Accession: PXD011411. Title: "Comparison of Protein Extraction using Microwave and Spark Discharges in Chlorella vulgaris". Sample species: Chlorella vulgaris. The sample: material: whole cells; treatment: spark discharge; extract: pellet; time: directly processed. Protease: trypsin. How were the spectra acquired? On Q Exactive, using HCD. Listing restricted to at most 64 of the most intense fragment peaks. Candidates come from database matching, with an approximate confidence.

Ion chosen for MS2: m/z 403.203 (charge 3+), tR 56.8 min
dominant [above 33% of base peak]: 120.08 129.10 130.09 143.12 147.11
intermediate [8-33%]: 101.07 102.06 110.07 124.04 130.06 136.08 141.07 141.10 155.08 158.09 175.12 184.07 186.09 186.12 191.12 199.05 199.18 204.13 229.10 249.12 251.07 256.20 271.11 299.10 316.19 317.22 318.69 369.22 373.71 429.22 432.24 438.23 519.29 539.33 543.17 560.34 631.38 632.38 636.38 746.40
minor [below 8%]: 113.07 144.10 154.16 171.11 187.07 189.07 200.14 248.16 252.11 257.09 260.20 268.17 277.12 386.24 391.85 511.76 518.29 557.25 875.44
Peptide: NAFEDAKDAVK (99%)
Formula: C52H82N14O19
Monoisotopic mass: 1206.5881 Da
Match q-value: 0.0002
Residues the ladder does not order: N1-A2, A9-V10
Fragment assignments: 147.11 (y1) | 317.22 (y3) | 432.24 (y4) | 560.34 (y5) | 631.38 (y6) | 316.19 (y6^2) | 746.40 (y7) | 373.71 (y7^2) | 875.44 (y8) | 438.23 (y8^2) | 511.76 (y9^2) | 186.09 (b2) | 129.10 (y1-H2O) | 130.09 (y1-NH3) | 429.22 (y8-H2O^2) | 158.09 (a2) | 102.06 (imm E) | 120.08 (imm F)